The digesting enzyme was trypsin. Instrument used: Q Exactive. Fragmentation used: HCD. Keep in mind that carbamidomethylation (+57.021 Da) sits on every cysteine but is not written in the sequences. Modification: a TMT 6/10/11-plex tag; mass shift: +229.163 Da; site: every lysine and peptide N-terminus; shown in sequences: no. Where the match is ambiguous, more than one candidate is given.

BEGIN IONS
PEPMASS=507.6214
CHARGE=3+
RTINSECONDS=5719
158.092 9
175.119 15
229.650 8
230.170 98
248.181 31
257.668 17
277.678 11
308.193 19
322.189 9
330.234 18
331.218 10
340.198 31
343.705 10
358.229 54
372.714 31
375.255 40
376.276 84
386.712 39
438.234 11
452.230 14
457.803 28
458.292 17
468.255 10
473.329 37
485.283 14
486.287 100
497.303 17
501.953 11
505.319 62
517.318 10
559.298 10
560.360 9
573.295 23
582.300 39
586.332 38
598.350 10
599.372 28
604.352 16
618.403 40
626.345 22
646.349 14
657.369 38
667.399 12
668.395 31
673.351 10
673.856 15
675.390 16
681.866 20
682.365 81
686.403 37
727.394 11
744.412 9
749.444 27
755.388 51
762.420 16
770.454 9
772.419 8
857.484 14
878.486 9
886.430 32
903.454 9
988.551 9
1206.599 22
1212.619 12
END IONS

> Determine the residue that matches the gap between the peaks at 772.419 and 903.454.
Subtraction gives 131.035, which matches the residue mass of methionine (M) (131.040).

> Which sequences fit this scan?
QREEMLEK - very strong, 99%

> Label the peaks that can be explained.
230.170 tag ion, 257.668 b2^2, 322.189 b3^2, 330.234 a1, 358.229 b1, 376.276 y1, 386.712 b4^2, 452.230 b5^2, 497.303 b2-17, 505.319 y2, 573.295 b7^2, 618.403 y3, 626.345 b3-17, 749.444 y4, 755.388 b4-17, 772.419 b4, 878.486 y5, 886.430 b5-17, 903.454 b5

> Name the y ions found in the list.
y1, y2, y3, y4 and y5.

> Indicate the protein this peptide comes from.
Leucine-rich repeat flightless-interacting protein 1 (LRRFIP1, Q32MZ4), residues 243 to 250.